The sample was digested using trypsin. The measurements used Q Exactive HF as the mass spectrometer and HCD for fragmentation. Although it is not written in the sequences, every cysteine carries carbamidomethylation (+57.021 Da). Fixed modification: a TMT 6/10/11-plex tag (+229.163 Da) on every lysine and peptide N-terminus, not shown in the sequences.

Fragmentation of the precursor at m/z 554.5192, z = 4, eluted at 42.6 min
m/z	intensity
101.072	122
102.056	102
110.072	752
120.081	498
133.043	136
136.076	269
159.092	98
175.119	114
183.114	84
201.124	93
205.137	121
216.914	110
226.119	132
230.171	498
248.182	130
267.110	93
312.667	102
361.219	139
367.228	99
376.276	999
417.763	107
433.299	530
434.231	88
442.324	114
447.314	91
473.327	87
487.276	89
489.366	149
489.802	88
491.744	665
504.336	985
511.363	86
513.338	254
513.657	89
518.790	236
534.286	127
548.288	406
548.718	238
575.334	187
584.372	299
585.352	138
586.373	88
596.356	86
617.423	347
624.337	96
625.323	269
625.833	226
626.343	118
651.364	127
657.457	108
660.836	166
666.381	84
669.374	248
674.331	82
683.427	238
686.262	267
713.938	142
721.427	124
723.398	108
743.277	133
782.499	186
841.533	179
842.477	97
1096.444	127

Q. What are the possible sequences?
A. HFCCFDCDNILAGK
How sure: 0.99
Competing matches: none in contention

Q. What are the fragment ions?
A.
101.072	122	unknown
102.056	102	unknown
110.072	752	imm. H
120.081	498	imm. F
133.043	136	imm. C(cam)
136.076	269	unknown
159.092	98	unknown
175.119	114	unknown
183.114	84	unknown
201.124	93	unknown
205.137	121	unknown
216.914	110	unknown
226.119	132	unknown
230.171	498	cleaved tag
248.182	130	unknown
267.110	93	unknown
312.667	102	unknown
361.219	139	unknown
367.228	99	b1
376.276	999	y1
417.763	107	unknown
433.299	530	y2
434.231	88	unknown
442.324	114	unknown
447.314	91	unknown
473.327	87	unknown
487.276	89	unknown
489.366	149	unknown
489.802	88	unknown
491.744	665	unknown
504.336	985	y3
511.363	86	unknown
513.338	254	unknown
513.657	89	unknown
518.790	236	unknown
534.286	127	unknown
548.288	406	unknown
548.718	238	unknown
575.334	187	unknown
584.372	299	unknown
585.352	138	unknown
586.373	88	unknown
596.356	86	unknown
617.423	347	y4
624.337	96	unknown
625.323	269	unknown
625.833	226	unknown
626.343	118	unknown
651.364	127	unknown
657.457	108	unknown
660.836	166	unknown
666.381	84	unknown
669.374	248	unknown
674.331	82	b3
683.427	238	unknown
686.262	267	b8++
713.938	142	unknown
721.427	124	unknown
723.398	108	unknown
743.277	133	b9++
782.499	186	unknown
841.533	179	unknown
842.477	97	unknown
1096.444	127	unknown

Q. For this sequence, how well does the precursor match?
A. The m/z should be 554.5179 in theory, so the error is +2.3 ppm.

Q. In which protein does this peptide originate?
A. Testin (Tes, Q2LAP6), residues 323 to 336 (other genes whose proteins hold it: 1).